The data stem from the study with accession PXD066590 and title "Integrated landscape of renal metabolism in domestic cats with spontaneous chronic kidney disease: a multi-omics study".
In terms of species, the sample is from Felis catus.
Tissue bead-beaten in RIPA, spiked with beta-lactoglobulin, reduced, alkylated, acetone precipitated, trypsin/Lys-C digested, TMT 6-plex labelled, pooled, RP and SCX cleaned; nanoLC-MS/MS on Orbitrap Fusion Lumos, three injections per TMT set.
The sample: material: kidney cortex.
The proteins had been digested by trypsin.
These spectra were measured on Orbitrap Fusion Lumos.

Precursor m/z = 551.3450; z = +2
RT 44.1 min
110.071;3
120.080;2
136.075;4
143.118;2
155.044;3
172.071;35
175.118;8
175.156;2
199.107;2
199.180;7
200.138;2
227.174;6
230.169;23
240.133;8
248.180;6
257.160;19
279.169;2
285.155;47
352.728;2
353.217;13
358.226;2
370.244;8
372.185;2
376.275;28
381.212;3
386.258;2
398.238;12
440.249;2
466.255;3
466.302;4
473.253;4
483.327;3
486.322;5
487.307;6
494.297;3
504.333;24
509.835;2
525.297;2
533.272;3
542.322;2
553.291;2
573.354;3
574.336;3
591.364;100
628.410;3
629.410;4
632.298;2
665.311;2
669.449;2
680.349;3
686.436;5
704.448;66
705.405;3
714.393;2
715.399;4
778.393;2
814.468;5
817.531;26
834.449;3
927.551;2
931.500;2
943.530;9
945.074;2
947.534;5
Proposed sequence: GNILLSQK(+229.16) - 0.99
Molecular formula: C46[13C]4H89N12[15N]O14 | Precursor mass error: -0.2 ppm | Cleavages seen: 6 of 7 | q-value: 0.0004 | Measured neutral mass: 1100.675 Da | Stretches of unproven order: G1-N2
Fragment assignments: 155.044 (b2-NH3+), 172.071 (b2+), 199.180 (int. IL-CO), 227.174 (int. IL), 230.169 (whole tag), 257.160 (a3+), 285.155 (b3+), 352.728 (y4++), 370.244 (a4+), 376.275 (y1+), 381.212 (b4-NH3+), 398.238 (b4+), 486.322 (y2-H2O+), 487.307 (y2-NH3+), 494.297 (b5-NH3+), 504.333 (y2+), 573.354 (y3-H2O+), 574.336 (y3-NH3+), 591.364 (y3+), 686.436 (y4-H2O+), 704.448 (y4+), 817.531 (y5+)